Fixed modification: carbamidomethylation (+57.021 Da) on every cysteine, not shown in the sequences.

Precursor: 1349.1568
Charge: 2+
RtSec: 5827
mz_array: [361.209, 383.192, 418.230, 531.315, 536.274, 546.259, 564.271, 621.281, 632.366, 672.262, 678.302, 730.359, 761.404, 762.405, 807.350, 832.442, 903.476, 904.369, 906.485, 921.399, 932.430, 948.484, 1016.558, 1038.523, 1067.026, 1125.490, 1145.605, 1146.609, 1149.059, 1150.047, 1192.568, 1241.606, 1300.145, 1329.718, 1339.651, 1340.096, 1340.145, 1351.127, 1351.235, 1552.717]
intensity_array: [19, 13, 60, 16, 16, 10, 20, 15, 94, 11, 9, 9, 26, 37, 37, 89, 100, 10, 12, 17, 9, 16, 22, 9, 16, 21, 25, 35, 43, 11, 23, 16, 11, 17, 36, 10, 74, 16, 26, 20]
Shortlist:
#1 VDVSYGGENGFNQAIELAAETLGDVK as its M+1 isotope - leaning
#2 VDVSYGGEDGFNQAIELAAETLGDVK - doubtful
More than one peptide fits the precursor and some of the fragments.
Precursor neutral mass: 2696.299 Da (M+1 peak)
Annotated peaks for the leading candidate:
903.476,y9
632.366,y6
832.442,y8
1340.145,p-NH3²⁺
418.230,y4
762.405,y7 iso1
807.350,b8
1339.651,p-H2O²⁺
1146.609,y11 iso1
761.404,y7
1145.605,y11
1016.558,y10
1125.490,b11
564.271,b5
361.209,y3
1329.718,y13
921.399,b9
531.315,y5
1067.026,y21²⁺
1241.606,y24²⁺
536.274,a5
621.281,b6
383.192,b4-H2O
546.259,b5-H2O
904.369,b9-NH3
678.302,b7
1038.523,y20²⁺

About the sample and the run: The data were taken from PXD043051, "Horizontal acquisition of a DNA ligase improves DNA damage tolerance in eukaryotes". The biological material was derived from Adineta vaga. Sample conditions: material: whole animal soluble protein extract. Protease: trypsin. Which instrument? timsTOF Pro.